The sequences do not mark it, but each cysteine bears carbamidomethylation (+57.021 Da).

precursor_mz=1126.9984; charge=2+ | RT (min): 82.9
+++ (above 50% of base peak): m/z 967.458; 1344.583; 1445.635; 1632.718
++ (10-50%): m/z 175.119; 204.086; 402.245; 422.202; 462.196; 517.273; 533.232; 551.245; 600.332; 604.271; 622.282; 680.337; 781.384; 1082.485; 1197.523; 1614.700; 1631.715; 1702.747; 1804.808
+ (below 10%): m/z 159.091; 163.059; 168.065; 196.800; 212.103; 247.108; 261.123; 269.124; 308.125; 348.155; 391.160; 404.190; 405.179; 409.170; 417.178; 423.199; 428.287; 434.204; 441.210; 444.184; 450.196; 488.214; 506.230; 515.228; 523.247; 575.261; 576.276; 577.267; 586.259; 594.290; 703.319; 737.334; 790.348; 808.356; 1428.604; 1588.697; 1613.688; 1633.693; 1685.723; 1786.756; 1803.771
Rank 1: AASGYTAWTFDDWTYDNLR, secure
Explained intensity: 78% | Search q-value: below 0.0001 | Species: Sordaria macrospora | Precursor neutral mass: 2251.982 Da | Order taken from the database: A1-Y5, N17-L18
Fragment ions:
  159.091 W immonium
  175.119 y1
  212.103 b3-H2O
  269.124 b4-H2O
  308.125 internal SGY
  402.245 y3
  409.170 internal SGYT
  422.202 a5
  450.196 b5
  517.273 y4
  523.247 a6
  533.232 b6-H2O
  551.245 b6
  594.290 a7
  604.271 b7-H2O
  622.282 b7
  680.337 y5
  781.384 y6
  790.348 b8-H2O
  808.356 b8
  967.458 y7
  1082.485 y8
  1197.523 y9
  1344.583 y10
  1428.604 y11-NH3
  1445.635 y11
  1613.688 y12-H2O
  1614.700 y12-NH3
  1631.715 y12
  1632.718 y12 13C
  1685.723 y13-NH3
  1702.747 y13
  1786.756 y14-NH3
  1803.771 y14

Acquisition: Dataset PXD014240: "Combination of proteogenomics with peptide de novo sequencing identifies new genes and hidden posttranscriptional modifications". Sample organism: Sordaria macrospora. Proteins were cut into peptides with trypsin.